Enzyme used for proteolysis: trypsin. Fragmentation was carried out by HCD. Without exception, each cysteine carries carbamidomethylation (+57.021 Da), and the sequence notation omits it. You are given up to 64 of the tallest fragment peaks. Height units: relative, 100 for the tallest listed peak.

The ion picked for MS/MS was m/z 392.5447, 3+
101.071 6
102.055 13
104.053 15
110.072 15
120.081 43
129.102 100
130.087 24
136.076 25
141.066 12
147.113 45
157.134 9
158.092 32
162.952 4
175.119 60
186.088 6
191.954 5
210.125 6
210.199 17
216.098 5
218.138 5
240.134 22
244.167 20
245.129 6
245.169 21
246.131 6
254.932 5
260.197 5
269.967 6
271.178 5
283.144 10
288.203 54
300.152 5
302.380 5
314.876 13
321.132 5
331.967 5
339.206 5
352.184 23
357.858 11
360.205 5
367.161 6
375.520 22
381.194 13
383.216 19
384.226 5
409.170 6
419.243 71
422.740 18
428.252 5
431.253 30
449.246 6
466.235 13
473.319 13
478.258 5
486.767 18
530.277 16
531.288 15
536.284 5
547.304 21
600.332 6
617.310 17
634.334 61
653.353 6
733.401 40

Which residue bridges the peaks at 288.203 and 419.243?
Between the peaks lies a gap of 131.040, matching methionine (M), for which the residue mass is 131.040.

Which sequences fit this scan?
NAEKVSQMLR (confident, 99%)

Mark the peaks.
175.119: y1 | 288.203: y2 | 419.243: y3 | 210.125: y3++ | 547.304: y4 | 634.334: y5 | 733.401: y6 | 431.253: y7++ | 531.288: y9++ | 186.088: b2 | 271.178: y2-NH3 | 530.277: y4-NH3 | 617.310: y5-NH3 | 422.740: y7-NH3++ | 486.767: y8-H2O++ | 158.092: a2 | 216.098: internal-SQ | 428.252: internal-AEKV | 101.071: imm. Q | 102.055: imm. E | 104.053: imm. M

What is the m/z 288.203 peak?
m/z 288.203 represents y2, namely the last 2 residues (LR), charge 1+.

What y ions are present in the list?
y1, y2, y3, y4, y5, y6, y7 and y9.

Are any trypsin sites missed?
1: after K4.

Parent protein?
AarF domain-containing protein kinase 1 (ADCK1, Q86TW2), residues 239 to 248.